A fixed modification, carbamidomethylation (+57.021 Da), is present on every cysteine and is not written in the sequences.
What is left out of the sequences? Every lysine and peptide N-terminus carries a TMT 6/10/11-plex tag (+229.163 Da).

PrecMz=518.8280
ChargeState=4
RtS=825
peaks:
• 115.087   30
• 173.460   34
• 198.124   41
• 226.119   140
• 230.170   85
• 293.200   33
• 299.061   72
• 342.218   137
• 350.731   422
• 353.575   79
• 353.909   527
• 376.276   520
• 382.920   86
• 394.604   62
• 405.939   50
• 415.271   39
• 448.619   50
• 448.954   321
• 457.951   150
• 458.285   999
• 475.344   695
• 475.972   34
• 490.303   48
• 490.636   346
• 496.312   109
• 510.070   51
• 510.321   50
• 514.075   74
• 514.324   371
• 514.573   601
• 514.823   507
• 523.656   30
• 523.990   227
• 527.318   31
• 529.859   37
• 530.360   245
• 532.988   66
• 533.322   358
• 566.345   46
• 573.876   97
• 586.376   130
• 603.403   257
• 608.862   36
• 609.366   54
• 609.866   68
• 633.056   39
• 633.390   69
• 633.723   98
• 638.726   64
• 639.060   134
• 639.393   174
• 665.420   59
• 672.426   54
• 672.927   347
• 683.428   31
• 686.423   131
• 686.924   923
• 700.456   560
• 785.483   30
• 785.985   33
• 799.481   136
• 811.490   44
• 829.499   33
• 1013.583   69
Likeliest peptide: KKDSPEPQVK, probability 0.99
Modifications: only the fixed ones
Formula: C82[13C]16H166N18[15N]4O25
Calculated mass: 2071.2813 Da
Intensity explained: 74%
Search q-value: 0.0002
Residues whose order the peaks leave open: K1-D3
Fragment ions:
  198.124 int. PQ-CO
  226.119 int. PQ
  230.170 tag ion
  342.218 y4-NH3++
  350.731 y4++
  353.909 b3+++
  376.276 y1
  382.920 b4+++
  415.271 b5+++
  458.285 b6+++
  475.344 y2
  490.636 b7+++
  514.324 parent-H2O++++
  514.573 parent-NH3++++
  514.823 parent-NH3++++ M+1
  530.360 b3++
  533.322 b8+++
  566.345 b9+++
  573.876 b4++
  586.376 y3-NH3
  603.403 y3
  683.428 y4-NH3
  686.924 b6++
  700.456 y4
  799.481 b8++
  811.490 y5-H2O
  829.499 y5
  1013.583 y7

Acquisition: The sample material stems from Homo sapiens. Conditions of this sample: material: sperm from semen; clinical group: normal. The proteins underwent trypsin digestion. Fragmentation by HCD; spectra measured on Orbitrap Fusion.